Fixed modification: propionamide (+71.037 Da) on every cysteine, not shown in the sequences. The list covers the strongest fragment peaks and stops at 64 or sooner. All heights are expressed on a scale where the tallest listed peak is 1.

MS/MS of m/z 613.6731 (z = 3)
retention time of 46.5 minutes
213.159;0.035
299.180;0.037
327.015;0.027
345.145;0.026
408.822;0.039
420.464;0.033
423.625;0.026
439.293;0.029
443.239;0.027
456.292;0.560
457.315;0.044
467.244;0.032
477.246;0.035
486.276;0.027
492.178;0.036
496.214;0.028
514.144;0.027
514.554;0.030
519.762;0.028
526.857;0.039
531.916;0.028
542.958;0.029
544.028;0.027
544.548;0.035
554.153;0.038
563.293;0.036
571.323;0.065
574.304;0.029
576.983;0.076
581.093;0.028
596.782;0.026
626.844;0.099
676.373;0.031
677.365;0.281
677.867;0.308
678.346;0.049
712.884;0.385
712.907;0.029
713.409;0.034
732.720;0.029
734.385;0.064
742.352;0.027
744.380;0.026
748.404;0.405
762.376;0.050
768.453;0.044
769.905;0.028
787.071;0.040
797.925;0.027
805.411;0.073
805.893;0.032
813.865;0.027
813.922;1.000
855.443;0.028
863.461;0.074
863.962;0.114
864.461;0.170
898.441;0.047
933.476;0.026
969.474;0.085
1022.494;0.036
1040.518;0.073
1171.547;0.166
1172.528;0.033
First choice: IVMAATNRPNSIDPALR [99%]
Elemental formula: C78H135N25O24S
Calculated monoisotopic mass: 1837.9833 Da
Matched intensity: 66%
Bonds covered: 9 of 16
Protein match: Transitional endoplasmic reticulum ATPase (VCP, P55072)
Position in protein: 342-358
Taxon: Homo sapiens
Order not fixed by the main ion series: N7-P9, N10-I12, P14-R17
Identified fragments:
b_2	213.159
y_8^2+	443.239
y_4	456.292
b_5	486.276
y_5	571.323
y_11^2+	626.844
y_12^2+	677.365
y_12^2+ isotope	677.867
y_13^2+	712.884
y_14^2+	748.404
y_15-NH3^2+	805.411
y_15^2+	813.922
y_16^2+	863.461
y_16^2+ isotope	863.962
y_16^2+ 2nd isotope	864.461

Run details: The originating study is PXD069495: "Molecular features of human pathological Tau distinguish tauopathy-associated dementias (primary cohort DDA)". Origin (species): Homo sapiens. Experimental condition: material: cerebral cortex; clinical group: Alzheimer disease; extract: sarkosyl-insoluble fraction. Protease for the digest: trypsin. Instrument | timsTOF Pro.